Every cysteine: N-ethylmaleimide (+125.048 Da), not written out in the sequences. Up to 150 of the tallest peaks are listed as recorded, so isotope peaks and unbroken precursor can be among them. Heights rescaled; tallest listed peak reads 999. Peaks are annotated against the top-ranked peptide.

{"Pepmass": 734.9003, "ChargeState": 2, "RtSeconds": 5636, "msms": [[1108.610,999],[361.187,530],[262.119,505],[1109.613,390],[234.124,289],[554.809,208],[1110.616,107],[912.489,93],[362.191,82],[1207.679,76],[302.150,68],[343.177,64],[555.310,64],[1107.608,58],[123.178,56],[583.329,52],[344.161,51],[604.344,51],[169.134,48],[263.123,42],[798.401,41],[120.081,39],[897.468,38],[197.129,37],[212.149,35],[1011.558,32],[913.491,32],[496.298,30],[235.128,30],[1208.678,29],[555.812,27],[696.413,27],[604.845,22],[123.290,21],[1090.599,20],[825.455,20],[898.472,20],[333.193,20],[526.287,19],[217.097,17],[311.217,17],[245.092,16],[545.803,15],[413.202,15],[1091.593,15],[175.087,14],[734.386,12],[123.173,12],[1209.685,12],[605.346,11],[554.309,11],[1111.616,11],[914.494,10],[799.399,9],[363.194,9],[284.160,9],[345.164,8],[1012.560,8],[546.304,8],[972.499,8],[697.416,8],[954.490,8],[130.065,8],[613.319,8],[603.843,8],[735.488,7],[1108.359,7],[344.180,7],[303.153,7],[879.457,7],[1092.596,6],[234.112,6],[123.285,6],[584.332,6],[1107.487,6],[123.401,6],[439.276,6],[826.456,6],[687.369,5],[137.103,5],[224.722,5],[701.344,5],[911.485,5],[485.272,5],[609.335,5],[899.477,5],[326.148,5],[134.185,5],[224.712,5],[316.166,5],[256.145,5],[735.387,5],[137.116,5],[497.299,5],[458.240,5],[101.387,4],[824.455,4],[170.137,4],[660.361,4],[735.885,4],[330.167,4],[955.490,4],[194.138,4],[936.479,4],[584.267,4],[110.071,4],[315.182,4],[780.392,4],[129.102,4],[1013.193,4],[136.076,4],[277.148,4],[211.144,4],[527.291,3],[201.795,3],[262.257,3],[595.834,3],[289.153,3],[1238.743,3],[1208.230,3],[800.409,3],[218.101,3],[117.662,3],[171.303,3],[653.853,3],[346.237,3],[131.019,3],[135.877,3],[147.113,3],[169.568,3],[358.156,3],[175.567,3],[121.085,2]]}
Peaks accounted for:
212.149  y_2 +GK(+8)
311.217  y_3 +V
439.276  y_4 +Q
496.298  y_5 +G
583.329  y_6 +S
696.413  y_7 +L
825.455  y_8 +E
912.489  y_9 +S
1011.558  y_10 +V
1108.610  y_11 +P
554.809  y_11^2+
1207.679  y_12 +V
604.344  y_12^2+
262.119  b_2 +NF
361.187  b_3 +V
458.240  b_4 +P
137.116  y_1-18
194.138  y_2-18
1090.599  y_11-18
545.803  y_11-18^2+
595.834  y_12-17^2+
245.092  b_2-17
343.177  b_3-18
344.161  b_3-17
234.124  a_2
333.193  a_3
169.134  internal VP-28
197.129  internal VP
284.160  internal PVS
330.167  internal SEL
413.202  internal PVSE
526.287  internal PVSEL
613.319  internal PVSELS
120.081  Imm-F
121.085  Imm-F M+1
170.137  internal VP-28 M+1
235.128  a_2 M+1
263.123  b_2 M+1
344.180  b_3-18 M+1
345.164  b_3-17 M+1
362.191  b_3 M+1
363.194  b_3 M+2
497.299  y_5 M+1
527.291  internal PVSEL M+1
546.304  y_11-18^2+ M+1
555.310  y_11^2+ M+1
555.812  y_11^2+ M+2
584.332  y_6 M+1
604.845  y_12^2+ M+1
605.346  y_12^2+ M+2
697.416  y_7 M+1
826.456  y_8 M+1
913.491  y_9 M+1
914.494  y_9 M+2
1012.560  y_10 M+1
1091.593  y_11-18 M+1
1092.596  y_11-18 M+2
1109.613  y_11 M+1
1110.616  y_11 M+2
1111.616  y_11 M+3
1208.678  y_12 M+1
1209.685  y_12 M+2
Putative peptide: NFVPVSELSGQVGK(+8)
Confidence in the match: 0.99
Mass error: +3.2 ppm | Share of listed intensity explained: 87% | Bonds covered: 11 of 13 | Source protein: Aspartate--tRNA ligase, cytoplasmic (AspRS, Q9XYM1) | Position in protein: 73-86 | Species: Drosophila melanogaster | Neutral mass: 1467.786 Da | Residues whose order the peaks leave open: N1-F2, G13-K14

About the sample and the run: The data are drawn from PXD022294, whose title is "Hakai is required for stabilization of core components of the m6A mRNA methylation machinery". Derived from Drosophila melanogaster. Conditions of this sample: strain: S2R+; material: cells; silac mix: Hakai knockdown (heavy) vs lacZ control knockdown (light), forward. The digest was prepared with trypsin. Recorded with HCD fragmentation (instrument: Q Exactive Plus).